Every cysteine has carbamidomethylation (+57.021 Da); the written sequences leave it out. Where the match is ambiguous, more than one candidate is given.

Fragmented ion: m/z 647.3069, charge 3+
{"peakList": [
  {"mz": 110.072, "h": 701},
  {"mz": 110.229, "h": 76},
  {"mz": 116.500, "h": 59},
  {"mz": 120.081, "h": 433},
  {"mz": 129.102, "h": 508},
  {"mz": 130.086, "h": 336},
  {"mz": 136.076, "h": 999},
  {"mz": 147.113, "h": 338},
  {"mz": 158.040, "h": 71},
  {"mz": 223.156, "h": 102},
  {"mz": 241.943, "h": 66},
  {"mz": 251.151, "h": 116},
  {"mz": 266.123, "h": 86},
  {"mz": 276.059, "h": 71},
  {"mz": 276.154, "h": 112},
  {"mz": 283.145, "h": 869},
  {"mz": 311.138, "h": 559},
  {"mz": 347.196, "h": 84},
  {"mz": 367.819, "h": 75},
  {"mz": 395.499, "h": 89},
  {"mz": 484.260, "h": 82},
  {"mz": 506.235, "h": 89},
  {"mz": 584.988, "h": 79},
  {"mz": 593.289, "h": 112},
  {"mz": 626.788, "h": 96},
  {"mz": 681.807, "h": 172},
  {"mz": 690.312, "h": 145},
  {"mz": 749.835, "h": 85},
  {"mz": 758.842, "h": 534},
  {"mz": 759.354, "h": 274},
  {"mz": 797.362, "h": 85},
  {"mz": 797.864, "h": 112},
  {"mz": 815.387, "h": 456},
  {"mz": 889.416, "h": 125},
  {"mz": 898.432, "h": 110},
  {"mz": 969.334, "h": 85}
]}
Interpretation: YFLHQSHEEREHAEK 99%
Modifications: none | Theoretical neutral mass: 1938.8973 Da | Precursor error: +0.8 ppm | Backbone bonds with an ion: 7 of 14 | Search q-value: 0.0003 | Protein: Ferritin heavy chain (FTH1, P02794) | Taxon: Homo sapiens | Precursor neutral mass: 1938.899 Da | Stretches of unproven order: Y1-F2, Q5-E8, E9-H12
Assigned peaks: y1 +K at 147.113, y2 +E at 276.154, y3 +A at 347.196, y7 at 898.432, y11^2+ at 690.312, y12^2+ +H at 758.842, y12^3+ at 506.235, y13^2+ +L at 815.387, b2 +YF at 311.138, b12^2+ at 797.362, y1-18 at 129.102, y1-17 at 130.086, y11-17^2+ at 681.807, y12-18^2+ at 749.835, b6-17 at 759.354, a2 at 283.145, int LH-28 at 223.156, int LH at 251.151, int HQ at 266.123, immonium H at 110.072, immonium F at 120.081, immonium Y at 136.076, b12^2+ 13C at 797.864

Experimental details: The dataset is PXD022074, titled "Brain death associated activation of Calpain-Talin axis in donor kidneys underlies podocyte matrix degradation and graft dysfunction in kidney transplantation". The sample was obtained from Homo sapiens. Experimental condition: run type: fraction series; material: kidney cortex biopsy, pooled; fraction: gel slice 04. The digestion used trypsin. What were the spectra measured on? Q Exactive HF.